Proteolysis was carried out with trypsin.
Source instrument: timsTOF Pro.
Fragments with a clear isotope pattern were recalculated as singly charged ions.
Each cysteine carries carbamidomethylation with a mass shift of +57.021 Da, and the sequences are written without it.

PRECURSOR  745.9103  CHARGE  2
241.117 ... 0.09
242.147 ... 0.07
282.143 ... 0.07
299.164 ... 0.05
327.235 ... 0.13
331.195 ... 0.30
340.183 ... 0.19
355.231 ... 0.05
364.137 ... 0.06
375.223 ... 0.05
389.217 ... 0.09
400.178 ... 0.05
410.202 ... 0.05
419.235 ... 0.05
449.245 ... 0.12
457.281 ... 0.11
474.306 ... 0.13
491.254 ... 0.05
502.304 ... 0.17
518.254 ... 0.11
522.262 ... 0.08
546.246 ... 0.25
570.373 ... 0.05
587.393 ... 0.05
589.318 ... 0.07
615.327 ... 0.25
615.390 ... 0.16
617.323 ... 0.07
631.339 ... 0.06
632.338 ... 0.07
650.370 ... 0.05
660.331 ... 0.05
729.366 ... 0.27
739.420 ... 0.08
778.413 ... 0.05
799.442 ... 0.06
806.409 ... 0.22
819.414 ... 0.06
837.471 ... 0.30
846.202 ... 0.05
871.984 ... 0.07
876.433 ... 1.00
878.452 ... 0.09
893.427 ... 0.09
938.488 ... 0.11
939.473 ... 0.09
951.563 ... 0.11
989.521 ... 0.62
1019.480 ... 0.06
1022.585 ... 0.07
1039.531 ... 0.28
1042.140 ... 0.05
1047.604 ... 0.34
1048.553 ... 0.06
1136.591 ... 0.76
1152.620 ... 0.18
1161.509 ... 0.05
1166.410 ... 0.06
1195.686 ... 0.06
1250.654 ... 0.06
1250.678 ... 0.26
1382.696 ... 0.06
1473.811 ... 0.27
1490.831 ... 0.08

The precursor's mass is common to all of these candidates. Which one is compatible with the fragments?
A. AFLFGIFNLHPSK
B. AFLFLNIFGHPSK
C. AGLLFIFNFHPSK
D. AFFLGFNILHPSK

Pick C, AGLLFIFNFHPSK.

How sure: 99%
What each peak is: b3+ (242.147) | y3+ (331.195) | b4+ (355.231) | a5+ (474.306) | b5+ (502.304) | int FNFH (546.246) | a6+ (587.393) | y5+ (615.327) | b6+ (615.390) | y6+ (729.366) | y7+ (876.433) | y8+ (989.521) | y9+ (1136.591)